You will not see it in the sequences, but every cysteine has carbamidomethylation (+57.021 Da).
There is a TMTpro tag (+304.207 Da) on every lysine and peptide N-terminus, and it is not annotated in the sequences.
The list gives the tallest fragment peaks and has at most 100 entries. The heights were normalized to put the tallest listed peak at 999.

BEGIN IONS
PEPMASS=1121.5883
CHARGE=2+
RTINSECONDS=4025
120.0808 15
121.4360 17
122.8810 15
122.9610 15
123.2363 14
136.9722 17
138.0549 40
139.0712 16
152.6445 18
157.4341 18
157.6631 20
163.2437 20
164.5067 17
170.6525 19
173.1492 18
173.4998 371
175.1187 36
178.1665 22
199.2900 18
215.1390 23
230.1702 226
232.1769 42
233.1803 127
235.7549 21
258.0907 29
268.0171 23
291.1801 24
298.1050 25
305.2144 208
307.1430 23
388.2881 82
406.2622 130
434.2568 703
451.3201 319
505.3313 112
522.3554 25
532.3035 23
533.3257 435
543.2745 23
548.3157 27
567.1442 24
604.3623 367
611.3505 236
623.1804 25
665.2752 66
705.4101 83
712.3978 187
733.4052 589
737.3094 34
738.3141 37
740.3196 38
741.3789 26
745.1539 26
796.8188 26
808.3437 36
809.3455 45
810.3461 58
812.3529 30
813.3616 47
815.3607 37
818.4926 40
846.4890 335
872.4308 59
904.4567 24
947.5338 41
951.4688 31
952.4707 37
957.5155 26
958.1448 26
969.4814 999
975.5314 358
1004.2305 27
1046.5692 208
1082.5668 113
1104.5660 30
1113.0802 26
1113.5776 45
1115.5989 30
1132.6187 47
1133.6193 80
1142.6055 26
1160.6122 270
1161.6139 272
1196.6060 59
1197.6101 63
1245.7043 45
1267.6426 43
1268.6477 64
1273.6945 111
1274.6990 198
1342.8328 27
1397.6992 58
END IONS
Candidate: EVAELEANLPCTCK (near certain, 99%)
Intensity explained: 73%
Bonds covered: 13 of 13
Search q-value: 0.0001
Species: Rattus norvegicus
Order not fixed by the main ion series: none
Annotated peaks: 258.09 is int(PC), 305.21 is intact tag, 406.26 is a1, 434.26 is b1, 451.32 is y1, 505.33 is a2, 533.33 is b2, 604.36 is b3, 611.35 is y2, 705.41 is a4, 712.40 is y3, 733.41 is b4, 818.49 is a5, 846.49 is b5, 872.43 is y4, 947.53 is a6, 951.47 is y5-H2O, 952.47 is y5-H2O 13C, 957.52 is b6-H2O, 969.48 is y5, 975.53 is b6, 1046.57 is b7, 1082.57 is y6, 1113.08 is precursor-NH3++, 1113.58 is precursor-NH3++ 13C, 1132.62 is a8, 1142.61 is b8-H2O, 1160.61 is b8, 1161.61 is b8 13C, 1196.61 is y7, 1197.61 is y7 13C, 1245.70 is a9, 1267.64 is y8, 1268.65 is y8 13C, 1273.69 is b9

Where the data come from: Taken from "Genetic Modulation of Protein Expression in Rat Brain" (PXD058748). This sample is of Rattus norvegicus origin. Conditions of this sample: material: whole brain. Peptides were produced with trypsin as the protease. The instrument in this experiment was Orbitrap Fusion; ions were fragmented by HCD.